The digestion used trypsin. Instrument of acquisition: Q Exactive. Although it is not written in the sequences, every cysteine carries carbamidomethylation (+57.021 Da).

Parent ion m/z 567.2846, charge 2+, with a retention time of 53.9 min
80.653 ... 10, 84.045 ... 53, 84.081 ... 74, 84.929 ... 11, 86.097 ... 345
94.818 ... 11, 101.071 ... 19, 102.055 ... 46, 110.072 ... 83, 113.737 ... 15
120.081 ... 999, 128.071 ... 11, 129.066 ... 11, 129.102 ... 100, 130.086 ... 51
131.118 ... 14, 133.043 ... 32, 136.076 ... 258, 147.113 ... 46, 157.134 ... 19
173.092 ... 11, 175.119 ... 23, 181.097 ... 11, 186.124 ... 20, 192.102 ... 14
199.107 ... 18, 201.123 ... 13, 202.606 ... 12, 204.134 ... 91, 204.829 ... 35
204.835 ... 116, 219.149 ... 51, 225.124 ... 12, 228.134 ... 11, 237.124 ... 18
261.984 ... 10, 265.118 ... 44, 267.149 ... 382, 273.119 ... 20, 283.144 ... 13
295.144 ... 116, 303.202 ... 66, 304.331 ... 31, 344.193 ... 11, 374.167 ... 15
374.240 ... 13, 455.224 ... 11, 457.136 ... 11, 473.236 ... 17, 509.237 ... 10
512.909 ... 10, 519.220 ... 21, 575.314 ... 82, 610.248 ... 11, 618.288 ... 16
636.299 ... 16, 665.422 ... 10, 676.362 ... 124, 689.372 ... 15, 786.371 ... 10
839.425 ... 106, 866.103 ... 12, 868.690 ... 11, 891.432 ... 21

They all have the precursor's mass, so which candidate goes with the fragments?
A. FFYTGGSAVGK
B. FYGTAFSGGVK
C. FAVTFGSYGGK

FFYTGGSAVGK, choice A. b and y ions matched in the spectrum: 8 for A, 2 for B and 2 for C.

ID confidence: firm, 99%
Assignments: 120.081 Imm-F | 267.149 a2 | 136.076 Imm-Y | 676.362 y8 | 295.144 b2 | 839.425 y9 | 129.102 y1-18 | 204.134 y2 | 575.314 y7 | 84.081 Imm-K-17 | 303.202 y3 | 130.086 y1-17 | 147.113 y1 | 265.118 int YT | 186.124 y2-18 | 273.119 int GGSA | 237.124 int YT-28 | 374.240 y4 | 228.134 int AVG